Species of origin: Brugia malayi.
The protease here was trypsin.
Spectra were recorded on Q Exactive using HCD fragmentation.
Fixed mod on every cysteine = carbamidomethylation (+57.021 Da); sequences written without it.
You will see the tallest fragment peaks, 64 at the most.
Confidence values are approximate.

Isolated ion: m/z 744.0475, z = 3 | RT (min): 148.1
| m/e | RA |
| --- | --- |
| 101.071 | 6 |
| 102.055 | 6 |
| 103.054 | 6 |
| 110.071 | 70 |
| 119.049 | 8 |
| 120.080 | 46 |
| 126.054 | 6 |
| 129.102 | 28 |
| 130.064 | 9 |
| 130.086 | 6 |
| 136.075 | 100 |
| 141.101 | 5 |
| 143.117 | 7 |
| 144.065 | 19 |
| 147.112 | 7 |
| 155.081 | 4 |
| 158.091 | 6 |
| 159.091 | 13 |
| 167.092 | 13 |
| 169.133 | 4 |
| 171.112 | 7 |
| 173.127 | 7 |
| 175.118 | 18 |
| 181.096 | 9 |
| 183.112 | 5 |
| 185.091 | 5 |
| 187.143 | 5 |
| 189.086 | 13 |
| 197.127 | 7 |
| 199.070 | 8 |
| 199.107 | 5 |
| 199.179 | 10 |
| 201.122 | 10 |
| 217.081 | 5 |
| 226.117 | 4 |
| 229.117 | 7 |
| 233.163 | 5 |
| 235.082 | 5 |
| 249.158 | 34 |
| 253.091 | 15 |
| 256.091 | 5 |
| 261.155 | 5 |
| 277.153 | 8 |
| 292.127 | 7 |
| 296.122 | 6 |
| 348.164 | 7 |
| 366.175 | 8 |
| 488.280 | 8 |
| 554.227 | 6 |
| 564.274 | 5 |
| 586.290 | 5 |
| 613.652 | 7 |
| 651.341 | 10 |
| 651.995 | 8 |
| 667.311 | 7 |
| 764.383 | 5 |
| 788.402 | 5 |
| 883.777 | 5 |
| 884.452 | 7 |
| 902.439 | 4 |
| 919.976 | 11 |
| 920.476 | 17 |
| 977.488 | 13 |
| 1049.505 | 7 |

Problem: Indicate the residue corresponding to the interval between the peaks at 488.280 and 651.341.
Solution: The match is tyrosine (Y): gap 163.061, residue mass 163.063.

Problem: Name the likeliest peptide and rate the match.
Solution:
1. YIDPTLHDLLFNHYLAER: secure

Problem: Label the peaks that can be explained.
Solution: 102.055 is imm. E, 110.071 is imm. H, 120.080 is imm. F, 136.075 is imm. Y, 158.091 is y1-NH3+, 171.112 is int. PT-CO, 175.118 is y1+, 181.096 is int. PT-H2O, 199.107 is int. PT, 201.122 is int. ID-CO, 229.117 is int. ID, 249.158 is a2+, 253.091 is int. HD, 277.153 is b2+, 366.175 is int. LHD, 488.280 is y4+, 564.274 is int. PTLHD, 613.652 is y15+++, 651.341 is y5+, 651.995 is y16+++, 764.383 is y12++, 788.402 is y6+, 902.439 is y7+, 919.976 is y15++, 920.476 is y15++ 13C, 977.488 is y16++, 1049.505 is y8+